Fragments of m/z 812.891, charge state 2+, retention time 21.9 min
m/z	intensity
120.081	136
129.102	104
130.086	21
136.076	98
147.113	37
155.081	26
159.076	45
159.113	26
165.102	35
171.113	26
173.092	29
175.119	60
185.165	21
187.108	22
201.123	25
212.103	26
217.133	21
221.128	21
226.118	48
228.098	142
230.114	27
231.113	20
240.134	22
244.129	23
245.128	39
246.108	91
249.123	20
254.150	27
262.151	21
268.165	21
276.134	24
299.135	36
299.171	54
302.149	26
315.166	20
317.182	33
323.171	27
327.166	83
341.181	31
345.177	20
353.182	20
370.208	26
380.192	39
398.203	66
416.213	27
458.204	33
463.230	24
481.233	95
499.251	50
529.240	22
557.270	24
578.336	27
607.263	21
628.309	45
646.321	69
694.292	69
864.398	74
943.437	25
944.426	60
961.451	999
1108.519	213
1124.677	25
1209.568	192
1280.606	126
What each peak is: 175.119 (y1 +R), 262.151 (y2 +S), 607.263 (y5 +NAC[Carbamidomethyl]), 694.292 (y6 +S), 864.398 (y8 +GL), 961.451 (y9 +P), 481.233 (y9^2), 1108.519 (y10 +F), 1209.568 (y11 +T), 1280.606 (y12 +A), 159.076 (b2 +TG), 246.108 (b3 +S), 345.177 (b4 +V), 416.213 (b5 +A), 943.437 (y9-H2O), 944.426 (y9-NH3), 228.098 (b3-H2O), 327.166 (b4-H2O), 398.203 (b5-H2O), 499.251 (b6-H2O), 646.321 (b7-H2O), 317.182 (a4), 155.081 (internal-PG), 159.113 (internal-SV-CO), 171.113 (internal-VA), 173.092 (internal-AT), 187.108 (internal-SV), 201.123 (internal-LS), 217.133 (internal-FP-CO), 221.128 (internal-TF-CO), 226.118 (internal-GSV-H2O), 231.113 (internal-TF-H2O), 244.129 (internal-GSV), 245.128 (internal-FP), 249.123 (internal-TF), 268.165 (internal-PGL), 302.149 (internal-FPG), 315.166 (internal-LSN), 120.081 (immonium F)
Best hit: TGSVATFPGLSNAC[Carbamidomethyl]SR [near certain]
Calculated mass: 1623.7675 Da
Matched intensity: 78%
Bonds covered: 11 of 15
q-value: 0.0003
Precursor neutral mass: 1623.767 Da

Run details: The enzyme used for digestion was trypsin. The fragmentation method was HCD, and the measurements were made on Q Exactive.